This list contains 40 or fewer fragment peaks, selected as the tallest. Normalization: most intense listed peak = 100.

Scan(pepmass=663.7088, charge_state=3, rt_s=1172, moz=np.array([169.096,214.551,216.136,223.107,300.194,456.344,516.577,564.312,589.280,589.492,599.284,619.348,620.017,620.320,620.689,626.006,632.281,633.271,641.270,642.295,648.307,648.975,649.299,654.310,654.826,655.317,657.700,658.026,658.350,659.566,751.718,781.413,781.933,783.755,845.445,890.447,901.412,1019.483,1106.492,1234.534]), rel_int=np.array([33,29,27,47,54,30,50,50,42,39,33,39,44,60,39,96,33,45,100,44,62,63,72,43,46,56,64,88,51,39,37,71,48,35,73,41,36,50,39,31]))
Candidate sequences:
  EERLAQYESKKAKKPAL: very likely, 90%
Mods: none | Chemical formula: C88H149N25O27 | Calculated monoisotopic mass: 1988.1055 Da | Error: -0.5 ppm | Explained intensity: 21% | Backbone bonds with an ion: 5 of 16 | From protein: Elongation factor 1-beta (EEF1B2, P24534) | Protein positions: 120-136 | Protein's organism: Homo sapiens | Precursor neutral mass: 1988.105 Da
Fragment matches: {"300.194": "y3", "890.447": "b7", "1019.483": "b8", "1106.492": "b9", "781.413": "b13++", "657.700": "prec-H2O+++", "658.026": "prec-NH3+++"}

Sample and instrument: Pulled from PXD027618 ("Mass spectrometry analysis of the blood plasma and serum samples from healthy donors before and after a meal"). Species of origin: Homo sapiens. Recorded for this sample: material: blood serum; clinical group: healthy; extract: endogenous peptides (below 10 kDa ultrafiltrate, C18 desalted). The experiment did not involve protease digestion of the sample. The mass spectrometer used for acquisition was Q Exactive HF.